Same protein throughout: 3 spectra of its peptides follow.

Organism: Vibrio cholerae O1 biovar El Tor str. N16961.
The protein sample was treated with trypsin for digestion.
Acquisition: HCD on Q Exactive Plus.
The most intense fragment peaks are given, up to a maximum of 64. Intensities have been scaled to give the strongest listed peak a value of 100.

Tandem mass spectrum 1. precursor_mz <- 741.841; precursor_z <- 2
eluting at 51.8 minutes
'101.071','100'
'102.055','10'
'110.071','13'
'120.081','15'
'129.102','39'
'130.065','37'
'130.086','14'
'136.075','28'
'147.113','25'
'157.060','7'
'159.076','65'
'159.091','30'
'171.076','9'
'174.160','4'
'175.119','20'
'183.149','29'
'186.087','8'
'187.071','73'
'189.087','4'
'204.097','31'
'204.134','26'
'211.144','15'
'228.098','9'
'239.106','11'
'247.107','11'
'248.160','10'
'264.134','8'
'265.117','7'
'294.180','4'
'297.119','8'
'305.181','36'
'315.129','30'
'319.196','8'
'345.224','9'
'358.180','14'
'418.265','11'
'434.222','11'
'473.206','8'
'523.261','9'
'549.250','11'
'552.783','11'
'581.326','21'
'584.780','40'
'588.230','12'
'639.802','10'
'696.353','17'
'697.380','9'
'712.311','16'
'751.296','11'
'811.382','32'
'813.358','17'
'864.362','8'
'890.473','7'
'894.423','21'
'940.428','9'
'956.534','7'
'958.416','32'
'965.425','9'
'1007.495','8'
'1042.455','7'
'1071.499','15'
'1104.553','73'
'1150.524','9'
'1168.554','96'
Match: DAQPLM(+15.99)DDYLTGK
Probability: 0.99
Competing matches: none
What each peak is: 101.07 Q immonium | 129.10 y1-H2O | 130.09 y1-NH3 | 136.08 Y immonium | 147.11 y1 | 159.08 a2 | 183.15 int. PL-CO | 187.07 b2 | 204.13 y2 | 211.14 int. PL | 297.12 b3-H2O | 305.18 y3 | 315.13 b3 | 358.18 int. PLM(+15.99) | 418.27 y4 | 473.21 int. PLM(+15.99)D | 552.78 y10-CH4SO²⁺ | 581.33 y5 | 584.78 y10²⁺ | 588.23 int. PLM(+15.99)DD | 639.80 y11-H2O²⁺ | 696.35 y6 | 751.30 int. PLM(+15.99)DDY | 811.38 y7 | 894.42 y8-CH4SO | 958.42 y8 | 1071.50 y9 | 1104.55 y10-CH4SO | 1168.55 y10

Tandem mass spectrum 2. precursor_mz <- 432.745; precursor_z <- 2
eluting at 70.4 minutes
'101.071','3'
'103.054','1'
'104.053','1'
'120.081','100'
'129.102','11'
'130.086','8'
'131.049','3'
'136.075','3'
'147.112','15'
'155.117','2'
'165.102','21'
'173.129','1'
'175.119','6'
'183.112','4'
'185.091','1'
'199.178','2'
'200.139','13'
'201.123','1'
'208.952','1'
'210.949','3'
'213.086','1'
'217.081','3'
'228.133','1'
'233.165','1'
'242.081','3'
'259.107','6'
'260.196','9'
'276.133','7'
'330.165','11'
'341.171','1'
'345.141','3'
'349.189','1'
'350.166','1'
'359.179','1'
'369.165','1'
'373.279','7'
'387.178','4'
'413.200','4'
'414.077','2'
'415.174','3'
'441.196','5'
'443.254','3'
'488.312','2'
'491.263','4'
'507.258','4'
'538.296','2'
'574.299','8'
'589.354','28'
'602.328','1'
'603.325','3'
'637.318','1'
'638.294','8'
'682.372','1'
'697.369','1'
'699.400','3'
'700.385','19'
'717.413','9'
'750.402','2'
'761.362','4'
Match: FQTDLLK
Probability: 0.99
Competing matches: none
What each peak is: 101.07 Q immonium | 120.08 F immonium | 129.10 y1-H2O | 130.09 y1-NH3 | 147.11 y1 | 217.08 int. TD | 259.11 b2-NH3 | 260.20 y2 | 276.13 b2 | 330.17 int. TDL | 345.14 int. QTD | 349.19 a3 | 373.28 y3 | 488.31 y4 | 589.35 y5 | 699.40 y6-H2O | 700.39 y6-NH3 | 717.41 y6

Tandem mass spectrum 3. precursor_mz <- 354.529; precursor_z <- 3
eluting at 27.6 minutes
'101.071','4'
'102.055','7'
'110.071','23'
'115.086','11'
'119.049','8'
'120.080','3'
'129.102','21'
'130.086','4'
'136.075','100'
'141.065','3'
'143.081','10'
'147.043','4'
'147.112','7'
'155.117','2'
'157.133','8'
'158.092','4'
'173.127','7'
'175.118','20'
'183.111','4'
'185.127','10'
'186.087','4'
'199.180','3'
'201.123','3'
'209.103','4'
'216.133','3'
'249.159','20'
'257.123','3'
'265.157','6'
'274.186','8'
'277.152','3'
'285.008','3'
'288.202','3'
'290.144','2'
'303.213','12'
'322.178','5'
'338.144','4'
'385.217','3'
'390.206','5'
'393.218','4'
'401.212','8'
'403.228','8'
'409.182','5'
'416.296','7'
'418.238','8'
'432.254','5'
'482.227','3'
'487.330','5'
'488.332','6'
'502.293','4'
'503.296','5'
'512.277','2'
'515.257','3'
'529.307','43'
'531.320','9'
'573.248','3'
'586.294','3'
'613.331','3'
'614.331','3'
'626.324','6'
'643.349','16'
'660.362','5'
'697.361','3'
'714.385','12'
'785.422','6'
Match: YLAANPERK
Probability: 0.99
Competing matches: none
What each peak is: 102.06 E immonium | 115.09 int. AA-CO | 129.10 y1-H2O | 130.09 y1-NH3 | 136.08 Y immonium | 143.08 int. AA | 147.11 y1 | 157.13 int. LA-CO | 158.09 int. AN-CO | 185.13 int. LA | 186.09 int. AN | 249.16 a2 | 257.12 int. AAN | 265.16 y4²⁺ | 277.15 b2 | 303.21 y2 | 322.18 y5²⁺ | 393.22 y7²⁺ | 401.21 b4-H2O | 432.25 y3 | 512.28 y4-NH3 | 515.26 b5-H2O | 529.31 y4 | 626.32 y5-NH3 | 643.35 y5 | 697.36 y6-NH3 | 714.39 y6 | 785.42 y7

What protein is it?
Haem-binding uptake Tiki superfamily ChaN domain-containing protein (VC_2004, Q9KQJ4).

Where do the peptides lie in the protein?
FQTDLLK (87-93), DAQPLMDDYLTGK (112-124), YLAANPERK (238-246).

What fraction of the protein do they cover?
Coverage: 29 of 325 residues, 9%.